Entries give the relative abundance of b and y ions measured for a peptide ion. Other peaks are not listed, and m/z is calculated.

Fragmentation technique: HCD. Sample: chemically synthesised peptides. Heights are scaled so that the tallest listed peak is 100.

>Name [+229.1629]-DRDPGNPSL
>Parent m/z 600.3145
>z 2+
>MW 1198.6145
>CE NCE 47
ProductMz,Relative,ion
132.102,11,y1+
219.134,66,y2+
316.187,80,y3+
345.197,63,b1+
357.193,9,b4++
385.703,29,b5++
428.220,6,y8++
442.725,100,b6++
491.251,29,b7++
501.298,46,b2+
534.767,9,b8++
584.304,11,y6+
616.325,71,b3+
699.331,6,y7+
713.378,6,b4+
770.399,29,b5+
855.432,11,y8+
884.442,77,b6+
$$$$

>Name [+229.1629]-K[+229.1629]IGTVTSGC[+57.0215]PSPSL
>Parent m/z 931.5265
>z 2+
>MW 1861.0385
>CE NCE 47
ProductMz,Relative,ion
132.102,10,y1+
219.134,52,y2+
316.187,67,y3+
403.219,8,y4+
573.368,15,b7++
587.428,100,b1+
601.879,12,b8++
681.894,2,b9++
700.512,18,b2+
757.534,22,b3+
858.581,31,b4+
957.650,13,b5+
1058.697,8,b6+
1145.729,3,b7+
1202.751,5,b8+
1362.781,2,b9+
$$$$

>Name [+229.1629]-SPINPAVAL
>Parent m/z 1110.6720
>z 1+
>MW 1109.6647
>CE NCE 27
ProductMz,Relative,ion
317.202,19,b1+
470.297,13,y5+
527.339,24,b3+
584.340,4,y6+
641.382,97,b4+
738.435,6,b5+
794.477,23,y8+
809.472,42,b6+
908.540,100,b7+
979.577,52,b8+
$$$$

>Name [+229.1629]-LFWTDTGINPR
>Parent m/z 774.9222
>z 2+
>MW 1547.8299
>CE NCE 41
ProductMz,Relative,ion
175.119,16,y1+
272.172,42,y2+
343.254,68,b1+
386.215,10,y3+
490.323,46,b2+
499.299,2,y4+
556.320,11,y5+
657.368,100,y6+
676.402,18,b3+
772.395,9,y7+
777.450,8,b4+
873.442,13,y8+
892.477,28,b5+
993.524,7,b6+
1050.546,24,b7+
1059.522,18,y9+
1163.630,5,b8+
1206.590,20,y10+
1277.673,3,b9+
$$$$

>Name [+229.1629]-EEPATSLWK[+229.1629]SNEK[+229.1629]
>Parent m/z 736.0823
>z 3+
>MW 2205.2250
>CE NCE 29
ProductMz,Relative,ion
359.213,23,b1+
376.276,26,y1+
488.255,64,b2+
505.318,9,y2+
532.329,13,y5++
619.361,6,y3+
625.369,24,y6++
656.345,5,b4+
681.911,6,y7++
706.393,37,y4+
725.427,11,y8++
750.927,46,b9++
757.393,9,b5+
775.951,9,y9++
794.443,11,b10++
811.469,5,y10++
851.464,8,b11++
859.996,100,y11++
915.986,27,b12++
924.517,16,y12++
957.509,9,b7+
1063.651,6,y5+
$$$$

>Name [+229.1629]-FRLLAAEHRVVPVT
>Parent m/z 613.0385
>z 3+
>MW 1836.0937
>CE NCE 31
ProductMz,Relative,ion
110.071,11,immonium H
120.066,71,y1+
219.134,7,y2+
267.173,29,b2++
316.187,86,y3+
323.716,11,b3++
380.258,14,b4++
404.245,4,y7++
415.255,11,y4+
415.776,14,b5++
451.295,11,b6++
504.285,7,y9++
515.816,100,b7++
584.345,18,b8++
662.396,29,b9++
670.425,11,y6+
711.930,25,b10++
761.464,79,b11++
807.484,43,y7+
809.991,11,b12++
859.525,46,b13++
936.526,7,y8+
1007.563,7,y9+
1030.625,7,b7+
1078.600,11,y10+
$$$$

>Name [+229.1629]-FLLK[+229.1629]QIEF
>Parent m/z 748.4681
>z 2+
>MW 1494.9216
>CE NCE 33
ProductMz,Relative,ion
295.129,1,y2+
377.239,25,b1+
480.836,20,b4++
490.323,17,b2+
544.865,56,b5++
601.407,72,b6++
603.407,15,b3+
665.929,100,b7++
893.529,14,y5+
960.665,3,b4+
1006.613,12,y6+
1088.723,1,b5+
1119.698,15,y7+
$$$$

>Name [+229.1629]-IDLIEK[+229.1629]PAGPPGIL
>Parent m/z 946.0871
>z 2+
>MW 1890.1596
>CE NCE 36
ProductMz,Relative,ion
245.186,3,y2+
343.254,34,b1+
399.260,19,y4+
458.281,100,b2+
496.313,85,y5+
553.334,11,y6+
571.365,41,b3+
634.405,9,b7++
660.908,1,y11++
669.924,38,b8++
684.449,32,b4+
698.434,83,b9++
721.424,22,y8+
746.961,17,b10++
795.487,3,b11++
813.492,28,b5+
823.998,44,b12++
880.540,18,b13++
1078.682,8,y9+
1170.750,18,b6+
1207.725,5,y10+
1267.803,2,b7+
1320.809,3,y11+
1338.840,6,b8+
1395.861,8,b9+
1433.893,4,y12+
1548.920,2,y13+
$$$$

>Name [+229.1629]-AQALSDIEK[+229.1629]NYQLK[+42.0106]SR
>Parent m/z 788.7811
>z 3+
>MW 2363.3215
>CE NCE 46
ProductMz,Relative,ion
175.119,53,y1+
262.151,12,y2+
301.207,84,b1+
429.266,100,b2+
432.257,16,y3+
500.303,67,b3+
545.341,15,y4+
613.387,28,b4+
673.399,11,y5+
700.419,11,b5+
707.919,6,b9++
764.940,5,b10++
815.446,65,b6+
836.462,14,y6+
846.472,5,b11++
928.530,9,b7+
950.505,9,y7+
1057.573,8,b8+
$$$$

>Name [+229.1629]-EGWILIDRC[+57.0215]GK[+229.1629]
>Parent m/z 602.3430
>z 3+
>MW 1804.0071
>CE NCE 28
ProductMz,Relative,ion
297.168,5,y3++
359.213,12,b1+
375.218,100,y4++
376.276,4,y1+
416.234,2,b2+
432.732,2,y5++
433.297,9,y2+
489.274,2,y6++
593.328,16,y3+
606.851,11,b8++
686.866,2,b9++
715.398,14,b4+
723.908,10,y10++
828.482,9,b5+
941.566,3,b6+
1056.593,12,b7+
$$$$

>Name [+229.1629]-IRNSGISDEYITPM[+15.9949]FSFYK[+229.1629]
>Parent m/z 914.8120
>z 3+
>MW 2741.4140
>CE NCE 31
ProductMz,Relative,ion
343.254,2,b1+
376.276,27,y1+
435.772,1,b6++
479.288,1,b7++
534.275,3,y6++
536.801,47,b8++
539.339,36,y2+
582.802,83,y7++
601.322,58,b9++
633.326,20,y8++
682.854,98,b10++
686.407,31,y3+
739.396,86,b11++
757.452,1,b5+
773.440,48,y4+
789.920,100,b12++
838.446,3,b13++
870.536,4,b6+
911.964,10,b14++
920.508,45,y5+
957.568,2,b7+
985.498,6,b15++
1029.014,5,b16++
1067.543,8,y6+
1072.595,14,b8+
1164.596,69,y7+
1201.637,35,b9+
1265.644,20,y8+
1364.701,18,b10+
1378.728,3,y9+
1477.785,17,b11+
1541.791,1,y10+
1578.833,32,b12+
1670.834,3,y11+
$$$$

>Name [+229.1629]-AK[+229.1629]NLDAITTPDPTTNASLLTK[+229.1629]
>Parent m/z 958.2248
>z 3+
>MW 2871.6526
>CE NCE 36
ProductMz,Relative,ion
301.207,9,b1+
329.736,1,b2++
376.276,30,y1+
386.758,4,b3++
443.300,5,b4++
477.323,44,y2+
500.813,100,b5++
536.332,82,b6++
590.407,44,y3+
592.874,60,b7++
637.880,11,y10++
643.398,44,b8++
658.465,4,b2+
693.922,26,b9++
703.492,25,y4+
743.919,7,y12++
772.508,7,b3+
790.524,48,y5+
794.443,3,y13++
799.961,34,b11++
861.561,24,y6+
885.592,5,b4+
899.012,1,b13++
949.535,3,b14++
975.604,24,y7+
1000.619,34,b5+
1006.557,2,b15++
1042.075,3,b16++
1071.656,28,b6+
1076.651,20,y8+
1085.591,2,b17++
1177.699,7,y9+
1184.740,27,b7+
1274.752,44,y10+
1285.788,15,b8+
1386.836,16,b9+
1389.779,6,y11+
1486.831,24,y12+
1587.879,3,y13+
1598.915,11,b11+
1688.927,2,y14+
$$$$

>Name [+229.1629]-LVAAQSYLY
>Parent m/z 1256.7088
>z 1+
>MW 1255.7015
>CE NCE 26
ProductMz,Relative,ion
343.254,11,b1+
442.323,27,b2+
513.360,29,b3+
584.397,36,b4+
712.456,53,b5+
799.488,47,b6+
914.462,2,y8+
962.551,68,b7+
1075.635,100,b8+
$$$$